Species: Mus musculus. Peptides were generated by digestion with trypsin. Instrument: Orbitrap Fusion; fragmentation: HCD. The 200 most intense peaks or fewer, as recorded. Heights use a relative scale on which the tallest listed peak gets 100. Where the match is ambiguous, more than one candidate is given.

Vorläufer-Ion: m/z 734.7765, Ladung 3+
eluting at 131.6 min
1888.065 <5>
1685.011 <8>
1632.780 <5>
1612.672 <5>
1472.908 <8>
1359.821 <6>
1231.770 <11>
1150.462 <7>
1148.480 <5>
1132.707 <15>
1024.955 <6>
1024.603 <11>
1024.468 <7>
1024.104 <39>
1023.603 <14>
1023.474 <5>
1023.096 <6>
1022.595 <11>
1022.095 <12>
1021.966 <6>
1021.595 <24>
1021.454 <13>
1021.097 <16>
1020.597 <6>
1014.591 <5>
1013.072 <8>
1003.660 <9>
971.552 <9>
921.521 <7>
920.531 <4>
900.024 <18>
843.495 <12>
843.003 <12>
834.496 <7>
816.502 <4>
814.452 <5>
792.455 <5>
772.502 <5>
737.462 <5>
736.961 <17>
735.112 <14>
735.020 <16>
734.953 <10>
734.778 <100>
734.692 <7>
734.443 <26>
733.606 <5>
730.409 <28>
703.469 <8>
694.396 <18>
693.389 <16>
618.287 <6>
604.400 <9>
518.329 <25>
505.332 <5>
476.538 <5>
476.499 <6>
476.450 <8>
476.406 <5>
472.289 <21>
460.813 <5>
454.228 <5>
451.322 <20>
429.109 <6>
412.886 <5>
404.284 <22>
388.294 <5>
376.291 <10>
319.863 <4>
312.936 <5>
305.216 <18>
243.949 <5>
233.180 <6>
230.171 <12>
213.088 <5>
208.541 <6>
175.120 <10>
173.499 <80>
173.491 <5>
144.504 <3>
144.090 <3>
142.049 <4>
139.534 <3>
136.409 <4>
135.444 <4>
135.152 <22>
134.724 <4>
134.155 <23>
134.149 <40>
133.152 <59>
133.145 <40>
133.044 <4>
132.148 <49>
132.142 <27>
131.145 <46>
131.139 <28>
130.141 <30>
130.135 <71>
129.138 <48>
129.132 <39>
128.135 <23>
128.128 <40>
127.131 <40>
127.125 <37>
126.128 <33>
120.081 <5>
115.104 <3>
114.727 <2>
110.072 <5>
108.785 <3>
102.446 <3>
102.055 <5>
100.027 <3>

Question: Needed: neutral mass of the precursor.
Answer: From (m/z − 1.00728) × 3 we get 2201.308 Da.

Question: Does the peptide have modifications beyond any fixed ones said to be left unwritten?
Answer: Yes, this peptide has a TMTpro tag on the N-terminus and a TMTpro tag on K10.

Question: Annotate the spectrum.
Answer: y1 +R 175.120, y4 +PSI 472.289, y6 +VK(tmtpro) 1003.660, y7 +E 1132.707, y8 +V 1231.770, y9 +Q 1359.821, y10 +L 1472.908, y10 2+ 736.961, y12 +PD 1685.011, y12 2+ 843.003, y13 2+ +N 900.024, b1 +(tmtpro)-V 404.284, b2 +N 518.329, b4 +PD 730.409, b6 +LQ 971.552, y12-NH3 2+ 834.496, a1 376.291, precursor 3+ 734.778, int PDLQ 454.228, Imm-E 102.055, intact tag 305.216, tag reporter 126.128, tag reporter 127.125, tag reporter 127.131, tag reporter 128.128, tag reporter 128.135, tag reporter 129.132, tag reporter 129.138, tag reporter 130.135, tag reporter 130.141, tag reporter 131.139, tag reporter 131.145, tag reporter 132.142, tag reporter 132.148, tag reporter 133.145, tag reporter 133.152, tag reporter 134.149, tag reporter 134.155, tag reporter 135.152, precursor 3+ M+1 735.112, y10 2+ M+1 737.462

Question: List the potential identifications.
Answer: (tmtpro)-VNPDLQVEVK(tmtpro)PSIR
How sure: very high, 99%

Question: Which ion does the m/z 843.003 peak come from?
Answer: The ion y12 2+ gives the peak at m/z 843.003; it corresponds to the last 12 residues (PDLQVEVKPSIR), charge 2+.

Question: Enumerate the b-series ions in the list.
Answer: b1, b2, b4 and b6.